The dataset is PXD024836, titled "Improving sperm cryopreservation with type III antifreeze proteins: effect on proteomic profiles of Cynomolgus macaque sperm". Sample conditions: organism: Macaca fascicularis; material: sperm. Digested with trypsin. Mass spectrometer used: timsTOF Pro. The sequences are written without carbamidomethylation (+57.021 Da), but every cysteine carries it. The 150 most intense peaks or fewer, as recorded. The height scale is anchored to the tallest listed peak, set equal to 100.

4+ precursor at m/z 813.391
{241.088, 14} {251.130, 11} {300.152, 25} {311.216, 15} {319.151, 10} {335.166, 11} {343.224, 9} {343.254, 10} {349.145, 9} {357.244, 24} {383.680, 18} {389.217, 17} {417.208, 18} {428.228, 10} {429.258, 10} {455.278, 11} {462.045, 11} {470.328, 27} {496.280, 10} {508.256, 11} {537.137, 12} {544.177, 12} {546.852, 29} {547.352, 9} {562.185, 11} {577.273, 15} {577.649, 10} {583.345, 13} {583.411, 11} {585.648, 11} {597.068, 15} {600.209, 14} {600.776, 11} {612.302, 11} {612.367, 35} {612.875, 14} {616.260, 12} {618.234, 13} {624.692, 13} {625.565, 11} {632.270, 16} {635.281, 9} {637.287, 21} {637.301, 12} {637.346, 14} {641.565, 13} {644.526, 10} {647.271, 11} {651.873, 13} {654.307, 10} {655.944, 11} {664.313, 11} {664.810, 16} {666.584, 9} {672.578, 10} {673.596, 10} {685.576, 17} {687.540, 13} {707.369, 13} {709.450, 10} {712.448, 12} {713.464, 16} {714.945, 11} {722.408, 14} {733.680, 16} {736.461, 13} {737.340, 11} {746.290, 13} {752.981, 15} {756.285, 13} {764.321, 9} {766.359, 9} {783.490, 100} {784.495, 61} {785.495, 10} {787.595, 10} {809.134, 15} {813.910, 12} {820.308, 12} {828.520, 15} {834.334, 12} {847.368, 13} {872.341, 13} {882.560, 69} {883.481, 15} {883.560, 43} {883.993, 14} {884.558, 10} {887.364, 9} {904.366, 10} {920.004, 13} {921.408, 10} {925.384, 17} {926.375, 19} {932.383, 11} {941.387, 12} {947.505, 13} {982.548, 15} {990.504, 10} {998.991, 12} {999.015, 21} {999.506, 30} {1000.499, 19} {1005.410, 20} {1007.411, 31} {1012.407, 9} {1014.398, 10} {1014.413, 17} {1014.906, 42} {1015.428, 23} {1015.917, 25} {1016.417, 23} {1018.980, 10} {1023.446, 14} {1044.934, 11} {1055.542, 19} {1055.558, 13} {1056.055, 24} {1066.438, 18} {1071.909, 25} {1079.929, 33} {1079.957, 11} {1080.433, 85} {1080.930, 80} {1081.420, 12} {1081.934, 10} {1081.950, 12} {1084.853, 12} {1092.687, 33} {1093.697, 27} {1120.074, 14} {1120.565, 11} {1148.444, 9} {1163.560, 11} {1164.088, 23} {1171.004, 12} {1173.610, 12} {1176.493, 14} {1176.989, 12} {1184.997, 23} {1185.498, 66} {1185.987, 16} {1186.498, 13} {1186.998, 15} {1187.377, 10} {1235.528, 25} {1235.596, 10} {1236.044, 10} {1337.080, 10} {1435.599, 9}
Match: PGVYYGQCSEICGANHSFMPIVAELIPLK 99%
Elemental formula: C146H224N36O42S3 | Calculated monoisotopic mass: 3249.5661 Da | Explained intensity: 33% | Neutral mass: 3249.535 Da
Annotation: 783.49 = y7, 882.56 = y8, 784.50 = y7 M+1, 883.56 = y8 M+1, 612.37 = y11^2+, 1092.69 = y10, 1079.93 = b19^2+, 546.85 = y10^2+, 1093.70 = y10 M+1, 470.33 = y4, 300.15 = VAE internal, 1056.06 = y19^2+ M+1, 357.24 = y3, 1185.00 = b21^2+, 999.02 = y18^2+, 1005.41 = b18-18^2+, 417.21 = b4, 925.38 = b8, 1014.41 = b18^2+, 389.22 = a4, 809.13 = prec-17^4+, 1120.07 = y20^2+, 1176.49 = b21-17^2+, 612.88 = y11^2+ M+1, 1055.56 = y19^2+, 712.45 = y6, 637.30 = b6, 1176.99 = b21-17^2+ M+1, 583.41 = y5, 932.38 = b17-17^2+, 785.50 = y7 M+2, 884.56 = y8 M+2, 990.50 = y18-17^2+, 1012.41 = b9, 547.35 = y10^2+ M+1, 349.15 = YGQ internal